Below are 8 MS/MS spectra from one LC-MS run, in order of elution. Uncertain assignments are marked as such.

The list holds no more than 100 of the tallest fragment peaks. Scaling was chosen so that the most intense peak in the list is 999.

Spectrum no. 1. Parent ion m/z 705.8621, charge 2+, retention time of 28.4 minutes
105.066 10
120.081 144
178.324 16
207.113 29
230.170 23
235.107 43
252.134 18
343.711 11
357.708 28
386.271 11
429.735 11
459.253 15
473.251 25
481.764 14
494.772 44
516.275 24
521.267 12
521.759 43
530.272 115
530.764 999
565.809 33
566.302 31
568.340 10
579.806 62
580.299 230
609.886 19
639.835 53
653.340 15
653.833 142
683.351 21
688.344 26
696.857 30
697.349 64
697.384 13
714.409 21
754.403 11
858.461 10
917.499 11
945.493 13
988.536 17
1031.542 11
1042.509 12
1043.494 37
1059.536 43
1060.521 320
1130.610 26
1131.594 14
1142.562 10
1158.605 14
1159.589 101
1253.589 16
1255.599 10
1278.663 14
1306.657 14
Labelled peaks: immonium F 120.08, b(9)^2+ 530.27, precursor-17^2+ 697.35, b(10)^2+ 579.81, b(9)-17^2+ 521.76, y(2)-18 235.11, b(9) 1059.54, precursor-18^2+ 696.86, a(10) 1130.61, b(8)^2+ 473.25, tag ion 230.17, b(5) 714.41, b(11)^2+ 653.34, b(10) 1158.61, b(8) 945.49, b(5)-17 697.38, b(9)-17 1042.51, b(9)-18^2+ 521.27, b(7)^2+ 429.74, a(9) 1031.54, b(1) 386.27, a(8) 917.50, b(6)-17 754.40, b(7) 858.46, b(4)-17 568.34
Possible sequences:
1. [TMT6plex]-RAGAEGSSNVFS (99%)
Modifications: a TMT 6/10/11-plex tag on the N-terminus | Theoretical neutral mass: 1409.7102 Da

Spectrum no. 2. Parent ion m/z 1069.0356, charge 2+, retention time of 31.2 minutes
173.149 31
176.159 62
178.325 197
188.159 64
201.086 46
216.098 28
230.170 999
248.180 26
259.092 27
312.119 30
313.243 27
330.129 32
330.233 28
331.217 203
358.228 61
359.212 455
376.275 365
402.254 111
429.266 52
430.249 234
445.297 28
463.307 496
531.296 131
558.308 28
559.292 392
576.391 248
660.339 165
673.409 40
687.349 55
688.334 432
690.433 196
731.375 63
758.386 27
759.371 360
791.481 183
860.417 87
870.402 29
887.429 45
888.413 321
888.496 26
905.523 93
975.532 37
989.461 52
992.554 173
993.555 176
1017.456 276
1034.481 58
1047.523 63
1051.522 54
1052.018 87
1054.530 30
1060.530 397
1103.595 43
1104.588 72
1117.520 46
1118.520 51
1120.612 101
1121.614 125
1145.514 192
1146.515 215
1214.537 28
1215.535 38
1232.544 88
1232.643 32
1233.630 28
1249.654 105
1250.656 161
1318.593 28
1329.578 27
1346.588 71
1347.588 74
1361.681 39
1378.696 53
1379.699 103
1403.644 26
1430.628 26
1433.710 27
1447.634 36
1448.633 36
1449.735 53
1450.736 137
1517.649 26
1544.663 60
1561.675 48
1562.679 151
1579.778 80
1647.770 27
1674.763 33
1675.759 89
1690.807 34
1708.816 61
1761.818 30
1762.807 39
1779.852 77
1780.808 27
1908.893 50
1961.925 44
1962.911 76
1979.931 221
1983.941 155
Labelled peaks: tag ion 230.17, y(2) 463.31, b(1) 359.21, b(4) 688.33, precursor-17^2+ 1060.53, b(3) 559.29, y(1) 376.28, b(5) 759.37, b(6) 888.41, b(7) 1017.46, y(3) 576.39, b(2) 430.25, b(8) isotope 1146.52, a(1) 331.22, y(4) 690.43, b(8) 1145.51, y(5) 791.48, y(7) isotope 993.56, y(7) 992.55, a(4) 660.34, y(9) isotope 1250.66, a(3) 531.30, y(8) isotope 1121.61, a(2) 402.25, y(9) 1249.65, y(8) 1120.61, y(6) 905.52, b(9) 1232.54, a(6) 860.42, b(10) isotope 1347.59, b(10) 1346.59, a(5) 731.38, b(12)-17 1544.66, y(11) 1449.74, y(10) 1378.70, a(7) 989.46, a(8) isotope 1118.52, b(12) 1561.68, int AE 201.09, a(8) 1117.52, y(8)-17 1103.60, y(4)-17 673.41, y(10)-17 1361.68, b(9)-18 isotope 1215.54, y(7)-17 975.53, b(11) 1447.63, b(11) isotope 1448.63, y(13)-17 1690.81, b(13) 1674.76, int AEE 330.13, int AEE-18 312.12, b(6)-18 870.40, b(9)-18 1214.54, y(2)-18 445.30, a(10) 1318.59, int QS 216.10, int EE 259.09, y(6)-17 888.50
Possible sequences:
1. [TMT6plex]-Q[Deamidated]AEEAEEQSNTNLSK[TMT6plex] (60%)
2. none of these (40%)

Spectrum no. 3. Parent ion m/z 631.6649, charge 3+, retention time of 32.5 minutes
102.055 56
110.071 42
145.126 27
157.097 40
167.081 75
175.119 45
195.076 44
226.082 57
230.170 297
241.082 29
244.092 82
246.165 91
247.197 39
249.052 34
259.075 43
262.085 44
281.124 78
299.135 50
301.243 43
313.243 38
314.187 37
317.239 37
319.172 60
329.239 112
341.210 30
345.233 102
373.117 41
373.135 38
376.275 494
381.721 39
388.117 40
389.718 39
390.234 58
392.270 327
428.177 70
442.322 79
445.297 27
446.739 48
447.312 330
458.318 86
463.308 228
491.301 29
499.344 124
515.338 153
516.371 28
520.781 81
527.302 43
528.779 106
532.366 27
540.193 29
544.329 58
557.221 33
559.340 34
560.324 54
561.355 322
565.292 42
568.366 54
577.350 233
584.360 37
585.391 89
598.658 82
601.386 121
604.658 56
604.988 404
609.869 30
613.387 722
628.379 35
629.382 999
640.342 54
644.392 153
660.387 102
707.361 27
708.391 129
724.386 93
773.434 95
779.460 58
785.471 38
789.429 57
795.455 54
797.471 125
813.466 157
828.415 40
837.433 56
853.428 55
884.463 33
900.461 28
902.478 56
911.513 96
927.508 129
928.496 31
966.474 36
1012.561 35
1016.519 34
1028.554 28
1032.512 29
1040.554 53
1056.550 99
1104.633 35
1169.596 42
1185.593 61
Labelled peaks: b(4) 613.39, y(1) 376.28, y(2) 447.31, y(3) 561.36, tag ion 230.17, b(6) 813.47, y(4)-64 644.39, b(7) 927.51, y(4) 708.39, b(3) 499.34, b(1) 329.24, b(8) 1056.55, y(5)-64 773.43, a(4) 585.39, b(2) 442.32, b(9) 1185.59, y(3)-17 544.33, immonium E 102.06, y(6)-64 902.48, y(5) 837.43, b(6)-18 795.46, a(1) 301.24, a(6) 785.47, int NEE 373.14, y(6) 966.47, y(7)-64 1016.52, a(8) 1028.55
Possible sequences:
1. [TMT6plex]-VLGNP[Oxidation]SNEEM[Oxidation]NAK[TMT6plex] (60%)
2. none of these (40%)

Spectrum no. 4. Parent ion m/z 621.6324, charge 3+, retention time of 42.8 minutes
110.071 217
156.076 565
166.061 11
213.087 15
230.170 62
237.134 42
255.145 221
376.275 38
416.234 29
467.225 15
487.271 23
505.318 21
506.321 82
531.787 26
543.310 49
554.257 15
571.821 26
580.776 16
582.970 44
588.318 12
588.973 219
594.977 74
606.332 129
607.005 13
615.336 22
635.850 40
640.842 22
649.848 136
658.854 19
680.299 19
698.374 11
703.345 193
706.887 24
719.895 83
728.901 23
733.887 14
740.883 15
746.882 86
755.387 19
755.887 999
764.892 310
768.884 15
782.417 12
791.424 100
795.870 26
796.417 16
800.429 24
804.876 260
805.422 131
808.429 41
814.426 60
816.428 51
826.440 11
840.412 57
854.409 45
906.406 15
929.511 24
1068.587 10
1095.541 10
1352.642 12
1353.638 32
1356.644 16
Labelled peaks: b(13)-98^2+ 755.89, y(1) 156.08, b(13)^2+ 804.88, y(2) 255.15, precursor-98^3+ 588.97, immonium H 110.07, b(5) 703.35, b(11)-98^2+ 649.85, b(14)-98^2+ 805.42, b(10)-98^2+ 606.33, tag ion 230.17, b(6) 816.43, b(8)^2+ 543.31, b(14)^2+ 854.41, y(2)-18 237.13, b(2) 416.23, y(10)-98^2+ 531.79, b(13)-18^2+ 795.87, b(9)^2+ 571.82, b(7) 929.51, b(3) 487.27, y(7)-98 680.30, y(10)^2+ 580.78, int PD 213.09, y(4) 467.23, y(5) 554.26, b(4) 588.32, b(12)-98^2+ 698.37, b(8)-17 1068.59
Possible sequences:
1. [TMT6plex]-GEATDLLRGS[Phospho]SPDVH (80%)
2. [TMT6plex]-GEATDLLRGSS[Phospho]PDVH (15%)
The peaks do not settle the modification site.

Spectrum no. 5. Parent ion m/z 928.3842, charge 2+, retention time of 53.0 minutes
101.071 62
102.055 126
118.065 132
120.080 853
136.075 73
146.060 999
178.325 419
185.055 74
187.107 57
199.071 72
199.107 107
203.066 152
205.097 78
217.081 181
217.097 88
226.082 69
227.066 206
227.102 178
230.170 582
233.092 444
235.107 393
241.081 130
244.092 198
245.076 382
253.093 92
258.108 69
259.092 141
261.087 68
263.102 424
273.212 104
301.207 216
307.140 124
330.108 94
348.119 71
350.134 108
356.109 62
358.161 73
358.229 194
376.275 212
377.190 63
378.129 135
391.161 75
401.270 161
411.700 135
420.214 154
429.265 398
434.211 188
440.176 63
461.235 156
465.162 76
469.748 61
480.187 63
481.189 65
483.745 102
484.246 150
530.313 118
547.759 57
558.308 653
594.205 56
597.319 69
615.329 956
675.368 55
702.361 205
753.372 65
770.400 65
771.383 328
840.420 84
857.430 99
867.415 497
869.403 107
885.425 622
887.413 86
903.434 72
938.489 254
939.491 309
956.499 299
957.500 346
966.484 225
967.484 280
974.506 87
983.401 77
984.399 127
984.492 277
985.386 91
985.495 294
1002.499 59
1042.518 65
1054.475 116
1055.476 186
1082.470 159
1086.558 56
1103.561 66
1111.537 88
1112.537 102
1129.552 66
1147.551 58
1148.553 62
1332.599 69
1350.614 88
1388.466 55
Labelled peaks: b(5) 615.33, immonium F 120.08, b(4) 558.31, b(8)-98 885.43, tag ion 230.17, b(3) 429.27, y(2)-17 245.08, b(7)-98 771.38, b(9)-98 isotope 985.50, b(9)-98 984.49, b(1) 301.21, b(6) 702.36, y(2)-18 244.09, b(2) 358.23, a(3) 401.27, b(9) 1082.47, immonium E 102.06, a(4) 530.31, a(9) 1054.48, a(1) 273.21, b(8) 983.40, y(3)-18 391.16, b(5)-18 597.32, int GAE 258.11, immonium Q 101.07
Possible sequences:
1. [TMT6plex]-AGAEGSS[Phospho]NVFSMFDQ (95%)
Modifications: a TMT 6/10/11-plex tag on the N-terminus and phosphorylation on S7 | Theoretical neutral mass: 1854.7698 Da

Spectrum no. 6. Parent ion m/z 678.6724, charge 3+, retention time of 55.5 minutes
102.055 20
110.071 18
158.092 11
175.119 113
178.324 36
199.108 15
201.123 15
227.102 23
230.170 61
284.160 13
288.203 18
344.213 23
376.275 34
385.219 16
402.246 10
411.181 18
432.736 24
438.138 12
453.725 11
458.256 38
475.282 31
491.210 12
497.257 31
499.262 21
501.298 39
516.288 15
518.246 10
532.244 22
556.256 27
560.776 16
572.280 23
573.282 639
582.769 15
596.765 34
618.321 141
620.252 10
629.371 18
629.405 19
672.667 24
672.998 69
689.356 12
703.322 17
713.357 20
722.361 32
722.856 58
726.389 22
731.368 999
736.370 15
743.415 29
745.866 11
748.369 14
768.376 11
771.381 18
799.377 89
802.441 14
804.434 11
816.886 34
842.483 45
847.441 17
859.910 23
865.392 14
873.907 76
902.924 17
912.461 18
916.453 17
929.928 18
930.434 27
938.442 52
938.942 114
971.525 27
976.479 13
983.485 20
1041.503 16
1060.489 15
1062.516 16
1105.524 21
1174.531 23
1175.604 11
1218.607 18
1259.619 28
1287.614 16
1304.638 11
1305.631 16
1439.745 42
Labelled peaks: no assignments
Possible sequences: unknown

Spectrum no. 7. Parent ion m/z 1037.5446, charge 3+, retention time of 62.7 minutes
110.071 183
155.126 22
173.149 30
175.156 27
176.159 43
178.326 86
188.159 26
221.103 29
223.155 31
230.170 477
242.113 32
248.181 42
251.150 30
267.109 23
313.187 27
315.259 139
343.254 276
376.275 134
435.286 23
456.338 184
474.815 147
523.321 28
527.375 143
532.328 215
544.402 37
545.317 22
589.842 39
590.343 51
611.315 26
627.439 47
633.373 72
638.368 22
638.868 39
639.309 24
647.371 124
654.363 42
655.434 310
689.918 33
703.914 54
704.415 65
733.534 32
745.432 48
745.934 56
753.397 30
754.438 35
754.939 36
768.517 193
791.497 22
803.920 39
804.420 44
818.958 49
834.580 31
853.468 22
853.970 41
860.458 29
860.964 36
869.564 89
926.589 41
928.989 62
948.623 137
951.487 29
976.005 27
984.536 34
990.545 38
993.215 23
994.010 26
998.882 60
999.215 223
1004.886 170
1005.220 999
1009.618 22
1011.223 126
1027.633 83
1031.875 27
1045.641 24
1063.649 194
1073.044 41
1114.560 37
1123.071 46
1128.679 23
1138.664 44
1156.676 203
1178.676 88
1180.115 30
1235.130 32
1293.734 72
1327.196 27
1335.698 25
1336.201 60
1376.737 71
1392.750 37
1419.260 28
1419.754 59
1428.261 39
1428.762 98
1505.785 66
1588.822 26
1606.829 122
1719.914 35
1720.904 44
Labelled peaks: tag ion 230.17, b(4) 655.43, b(1) 343.25, y(5)^2+ 532.33, b(9) 1156.68, y(5) 1063.65, b(5) 768.52, b(2) 456.34, immonium H 110.07, precursor-98^3+ 1004.89, y(4)^2+ 474.82, b(3) 527.38, a(1) 315.26, y(4) 948.62, y(1) 376.28, b(10)^2+ 647.37, y(10)-98 1606.83, b(6) 869.56, y(6) 1178.68, b(8) 1027.63, b(10) 1293.73, y(8)-98 1376.74, y(9)-98 1505.79, b(11)^2+ isotope 704.42, y(12)-98^2+ 928.99, y(20)-98^2+ isotope 1336.20, b(12)-18^2+ isotope 745.93, b(11)^2+ 703.91, y(6)^2+ isotope 590.34, b(13)^2+ 818.96, b(12)-18^2+ 745.43, a(4) 627.44, y(16)-98^2+ 1123.07, b(9)-18 1138.66, y(10)-98^2+ isotope 804.42, y(11)-98 isotope 1720.90, y(7)^2+ 654.36, b(14)-98^2+ isotope 853.97, b(7) 926.59, y(6)^2+ 589.84, y(10)-98^2+ 803.92, y(11)-98^2+ isotope 860.96, b(12)^2+ isotope 754.94, b(12)^2+ 754.44, y(11)-98 1719.91, y(2) 733.53, y(3) 834.58, int HL-28 223.16, int HL 251.15, y(9)-98^2+ 753.40, y(11)-98^2+ 860.46, y(5)-18^2+ 523.32, int LAQ 313.19, precursor-17^3+ 1031.88, y(20)-98^2+ 1335.70, y(5)-18 1045.64, int EH 267.11, a(9) 1128.68, b(10)-18^2+ 638.37, b(14)-98^2+ 853.47, b(8)-18 1009.62
Possible sequences:
1. [TMT6plex]-ILAQITGTEHLTES[Phospho]EN[Deamidated]DNTK[TMT6plex]K[TMT6plex] (90%)
Modifications: a TMT 6/10/11-plex tag on the N-terminus, phosphorylation on S14, deamidation on N16, a TMT 6/10/11-plex tag on K20 and a TMT 6/10/11-plex tag on K21 | Theoretical neutral mass: 3109.6153 Da

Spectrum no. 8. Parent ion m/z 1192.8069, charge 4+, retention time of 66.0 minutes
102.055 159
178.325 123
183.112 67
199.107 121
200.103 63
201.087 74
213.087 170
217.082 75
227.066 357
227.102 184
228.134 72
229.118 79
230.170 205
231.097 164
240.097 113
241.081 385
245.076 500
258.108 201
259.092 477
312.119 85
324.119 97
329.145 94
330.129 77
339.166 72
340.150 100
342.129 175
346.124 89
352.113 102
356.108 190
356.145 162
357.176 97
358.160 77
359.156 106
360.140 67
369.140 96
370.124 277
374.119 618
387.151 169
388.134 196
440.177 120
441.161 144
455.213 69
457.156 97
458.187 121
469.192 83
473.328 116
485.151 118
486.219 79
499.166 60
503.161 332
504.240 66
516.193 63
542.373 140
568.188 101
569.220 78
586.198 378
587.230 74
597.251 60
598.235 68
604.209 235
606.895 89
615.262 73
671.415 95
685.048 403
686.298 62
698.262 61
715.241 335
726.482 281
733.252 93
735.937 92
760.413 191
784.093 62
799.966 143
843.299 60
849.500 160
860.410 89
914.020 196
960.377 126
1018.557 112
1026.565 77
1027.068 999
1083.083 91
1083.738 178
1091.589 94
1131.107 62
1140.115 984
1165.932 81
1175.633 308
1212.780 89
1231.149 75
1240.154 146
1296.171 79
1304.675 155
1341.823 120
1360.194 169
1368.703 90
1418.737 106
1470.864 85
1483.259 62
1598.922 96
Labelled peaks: y(16)^2+ 1175.63, y(4) 726.48, tag ion 230.17, y(5) 1083.74, y(19)-17^2+ 1360.19, immonium E 102.06, y(18)^2+ 1304.68, y(17)^2+ 1240.15, y(5)^2+ 542.37, y(7) 1341.82, y(2) 473.33, y(7)^2+ 671.42, y(19)^2+ 1368.70, y(6) 1212.78, y(6)^2+ 606.90, y(18)-17^2+ 1296.17, y(17)-18^2+ 1231.15, y(16)^3+ 784.09
Possible sequences:
1. [TMT6plex]-TEQVEEQY[Phospho]EEEEEAQEEEVQEEAPEPEEK[TMT6plex]PRPK[TMT6plex] (60%)
2. [TMT6plex]-T[Phospho]EQVEEQYEEEEEAQEEEVQEEAPEPEEK[TMT6plex]PRPK[TMT6plex] (25%)
3. none of these (15%)
The peaks do not settle the modification site.

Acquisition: Source species: Mus musculus. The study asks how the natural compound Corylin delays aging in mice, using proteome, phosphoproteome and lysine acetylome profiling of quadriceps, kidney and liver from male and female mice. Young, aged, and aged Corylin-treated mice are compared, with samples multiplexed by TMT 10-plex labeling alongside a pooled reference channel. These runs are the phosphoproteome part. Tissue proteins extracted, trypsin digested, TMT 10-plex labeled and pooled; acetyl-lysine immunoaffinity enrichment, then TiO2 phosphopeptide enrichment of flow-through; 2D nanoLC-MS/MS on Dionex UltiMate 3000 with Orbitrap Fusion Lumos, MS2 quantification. Sample conditions: strain: C57BL/6J; material: quadriceps muscle; extract: TiO2 phosphopeptide enrichment (acetyl-lysine flow-through); sex: female; mixed groups: young, aged, aged + Corylin, pooled reference. Peptides were produced with trypsin as the protease. The mass spectrometer was Orbitrap Fusion Lumos.